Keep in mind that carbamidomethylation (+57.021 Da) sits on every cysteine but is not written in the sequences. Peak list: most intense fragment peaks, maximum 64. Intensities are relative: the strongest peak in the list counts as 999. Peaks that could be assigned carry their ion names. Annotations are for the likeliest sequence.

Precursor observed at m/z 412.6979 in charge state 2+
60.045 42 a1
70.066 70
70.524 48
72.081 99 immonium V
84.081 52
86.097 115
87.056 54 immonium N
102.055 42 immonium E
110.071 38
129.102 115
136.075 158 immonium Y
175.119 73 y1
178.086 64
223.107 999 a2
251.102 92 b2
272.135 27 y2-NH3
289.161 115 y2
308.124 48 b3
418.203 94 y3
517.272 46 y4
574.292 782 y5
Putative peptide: SYGVENR (confidence 99%)
Elemental formula: C34H53N11O13
Calculated mass: 823.3824 Da
Error: -1.4 ppm
Intensity explained: 84%
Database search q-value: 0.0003
Measured neutral mass: 823.381 Da
Order not fixed by the main ion series: S1-Y2

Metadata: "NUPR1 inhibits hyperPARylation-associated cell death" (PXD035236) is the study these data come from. The sample material stems from Homo sapiens. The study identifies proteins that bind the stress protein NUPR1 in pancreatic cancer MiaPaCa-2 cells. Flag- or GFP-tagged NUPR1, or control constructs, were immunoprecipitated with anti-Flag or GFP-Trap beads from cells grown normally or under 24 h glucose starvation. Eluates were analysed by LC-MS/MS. The sample: strain: MiaPaCa-2; material: cell lysate immunoprecipitate; genotype: Flag-NUPR1 overexpression; treatment: control (complete DMEM); time: 24 h; extract: anti-Flag immunoprecipitation. enzyme=trypsin. The measurements used Q Exactive Plus as the mass spectrometer and HCD for fragmentation.